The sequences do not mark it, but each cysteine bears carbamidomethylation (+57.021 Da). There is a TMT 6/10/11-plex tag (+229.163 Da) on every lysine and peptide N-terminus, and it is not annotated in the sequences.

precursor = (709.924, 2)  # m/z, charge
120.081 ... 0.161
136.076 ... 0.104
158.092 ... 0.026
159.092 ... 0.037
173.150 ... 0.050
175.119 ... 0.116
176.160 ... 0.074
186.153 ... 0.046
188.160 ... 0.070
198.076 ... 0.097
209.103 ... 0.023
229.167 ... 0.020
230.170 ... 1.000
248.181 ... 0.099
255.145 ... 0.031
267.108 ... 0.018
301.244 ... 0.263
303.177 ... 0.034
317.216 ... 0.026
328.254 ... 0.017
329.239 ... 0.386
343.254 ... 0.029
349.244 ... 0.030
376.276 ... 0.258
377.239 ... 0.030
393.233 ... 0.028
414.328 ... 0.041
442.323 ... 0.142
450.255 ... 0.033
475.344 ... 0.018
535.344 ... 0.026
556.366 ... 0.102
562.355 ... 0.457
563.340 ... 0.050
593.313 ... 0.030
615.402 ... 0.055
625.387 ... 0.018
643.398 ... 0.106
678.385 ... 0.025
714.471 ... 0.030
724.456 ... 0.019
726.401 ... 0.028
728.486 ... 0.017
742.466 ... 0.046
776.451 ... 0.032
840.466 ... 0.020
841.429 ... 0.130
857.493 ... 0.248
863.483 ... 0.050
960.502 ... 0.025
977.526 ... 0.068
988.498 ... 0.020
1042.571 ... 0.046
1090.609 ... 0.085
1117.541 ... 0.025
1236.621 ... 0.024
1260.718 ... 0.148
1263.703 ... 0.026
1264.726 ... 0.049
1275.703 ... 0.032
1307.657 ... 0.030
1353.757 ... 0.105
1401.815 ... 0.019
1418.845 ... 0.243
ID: VINSVDWK
Match probability: 0.99
Close rivals: none in contention
Modifications: only the fixed ones
Calculated monoisotopic mass: 1417.8335 Da
Share of listed intensity explained: 65%
Bonds covered: 7 of 7
Measured neutral mass: 1417.833 Da
Residues the ladder does not order: none
Peak assignments:
m/z 159.092: imm. W
m/z 230.170: intact tag
m/z 301.244: a(1)
m/z 329.239: b(1)
m/z 376.276: y(1)
m/z 414.328: a(2)
m/z 442.323: b(2)
m/z 556.366: b(3)
m/z 562.355: y(2)
m/z 615.402: a(4)
m/z 625.387: b(4)-H2O
m/z 643.398: b(4)
m/z 714.471: a(5)
m/z 724.456: b(5)-H2O
m/z 742.466: b(5)
m/z 776.451: y(4)
m/z 840.466: b(6)-NH3
m/z 857.493: b(6)
m/z 863.483: y(5)
m/z 960.502: y(6)-NH3
m/z 977.526: y(6)
m/z 1090.609: y(7)
m/z 1418.845: p

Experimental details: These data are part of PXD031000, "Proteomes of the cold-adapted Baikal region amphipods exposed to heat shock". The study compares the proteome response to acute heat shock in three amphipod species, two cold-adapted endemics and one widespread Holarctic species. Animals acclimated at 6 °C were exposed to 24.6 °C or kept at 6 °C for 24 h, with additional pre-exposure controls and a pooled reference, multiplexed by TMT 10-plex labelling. Experimental condition: organism: Eulimnogammarus cyaneus; material: whole body; mixed conditions: heat shock (24.6 °C, 24 h), control 6 °C before and after exposition, pooled reference. The proteins were cleaved with trypsin. The mass spectrometer was Q Exactive. The software merged each recognised isotope cluster into one peak at charge 1.